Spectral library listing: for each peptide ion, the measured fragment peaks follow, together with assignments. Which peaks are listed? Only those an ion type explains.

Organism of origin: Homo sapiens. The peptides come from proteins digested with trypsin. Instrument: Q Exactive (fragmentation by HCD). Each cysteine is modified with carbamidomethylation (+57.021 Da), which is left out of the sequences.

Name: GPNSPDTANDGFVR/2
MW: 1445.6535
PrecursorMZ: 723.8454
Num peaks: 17
120.082 8 F immonium
127.088 26 a2
155.084 31 b2
175.121 22 y1
269.127 15 b3
328.167 16 a4
339.135 5 b4-NH3
356.160 21 b4
478.283 26 y4
695.339 6 y13++
707.353 15 y6
778.398 12 y7
879.445 24 y8
994.467 13 y9
1073.503 5 y10-H2O
1091.524 100 y10
1178.554 25 y11
Conf.: 0.99

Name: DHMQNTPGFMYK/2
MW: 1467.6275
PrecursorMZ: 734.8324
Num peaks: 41
104.054 9 M immonium
110.073 14 H immonium
120.082 14 F immonium
129.104 25 y1-H2O
130.088 13 y1-NH3
136.077 28 Y immonium
147.115 26 y1
155.084 3 int. PG
171.115 3 int. TP-CO
199.111 3 int. TP
225.100 15 a2
235.084 7 b2-H2O
253.096 100 b2
269.111 4 int. HM
292.170 3 y2-H2O
302.156 4 int. PGF
310.180 23 y2
366.128 6 b3-H2O
384.137 29 b3
433.192 4 int. PGFM
441.224 12 y3
512.201 10 b4
588.293 7 y4
626.242 7 b5
677.316 9 y11++
709.276 8 b6-H2O
727.290 14 b6
742.368 39 y6
843.419 10 y7
881.363 7 b8
940.433 3 y8-NH3
957.463 13 y8
1000.448 3 a9
1028.447 10 b9
1068.499 21 y9-NH3
1085.523 12 y9
1142.461 3 b10-NH3
1159.486 9 b10
1198.557 3 y10-H2O
1199.554 3 y10-H2O M+1
1216.568 26 y10
Conf.: 0.99